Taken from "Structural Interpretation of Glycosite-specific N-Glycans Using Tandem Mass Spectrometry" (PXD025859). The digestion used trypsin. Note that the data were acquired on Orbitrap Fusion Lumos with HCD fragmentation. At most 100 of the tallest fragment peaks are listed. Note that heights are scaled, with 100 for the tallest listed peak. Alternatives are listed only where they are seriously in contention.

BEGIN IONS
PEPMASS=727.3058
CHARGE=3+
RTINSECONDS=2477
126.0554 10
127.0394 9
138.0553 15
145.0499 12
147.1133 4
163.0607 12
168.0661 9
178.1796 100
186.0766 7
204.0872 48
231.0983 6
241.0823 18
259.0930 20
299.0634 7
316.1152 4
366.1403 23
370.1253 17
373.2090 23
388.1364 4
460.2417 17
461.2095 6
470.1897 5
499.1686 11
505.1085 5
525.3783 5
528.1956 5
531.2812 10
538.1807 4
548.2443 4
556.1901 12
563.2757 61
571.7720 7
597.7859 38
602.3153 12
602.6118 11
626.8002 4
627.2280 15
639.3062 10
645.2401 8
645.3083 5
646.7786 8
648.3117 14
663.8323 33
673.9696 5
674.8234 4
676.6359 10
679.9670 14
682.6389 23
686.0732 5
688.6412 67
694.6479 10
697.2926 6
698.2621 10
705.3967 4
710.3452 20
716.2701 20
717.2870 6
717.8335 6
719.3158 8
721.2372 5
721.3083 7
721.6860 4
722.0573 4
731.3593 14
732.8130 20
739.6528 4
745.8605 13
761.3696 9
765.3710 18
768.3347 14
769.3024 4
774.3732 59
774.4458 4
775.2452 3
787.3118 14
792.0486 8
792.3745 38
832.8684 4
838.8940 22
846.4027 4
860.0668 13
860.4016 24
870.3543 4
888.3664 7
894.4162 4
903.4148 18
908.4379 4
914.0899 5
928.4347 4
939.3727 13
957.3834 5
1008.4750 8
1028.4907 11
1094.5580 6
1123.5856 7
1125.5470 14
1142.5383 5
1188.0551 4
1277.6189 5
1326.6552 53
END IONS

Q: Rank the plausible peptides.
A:
1. EEEEGAAATS[Phospho]PPAEEAASPEK (confidence 0.99)

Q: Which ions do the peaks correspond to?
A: 147.11 y1+, 373.21 y3+, 460.24 y4+, 531.28 y5+, 602.32 y6+, 731.36 y7+, 860.40 y8+, 1028.49 y10+, 1125.55 y11+, 563.28 y11++, 646.78 y12++, 697.29 y13++, 732.81 y14++, 768.33 y15++, 259.09 b2+, 388.14 b3+, 645.24 b6+, 716.27 b7+, 787.31 b8+, 888.37 b9+, 597.79 y12-H3PO4++, 648.31 y13-H3PO4++, 241.08 b2-H2O+, 370.13 b3-H2O+, 499.17 b4-H2O+, 556.19 b5-H2O+, 627.23 b6-H2O+, 698.26 b7-H2O+, 769.30 b8-H2O+, 870.35 b9-H2O+, 957.38 b10-H3PO4+, 231.10 a2+, 694.65 parent-H3PO4+++, 316.12 EEG internal

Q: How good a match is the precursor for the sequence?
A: The calculated value is m/z 727.3020, and the resulting error is +5.2 ppm.

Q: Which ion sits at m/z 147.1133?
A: What appears at m/z 147.1133 is y1+, namely the last residue (K), charge 1+.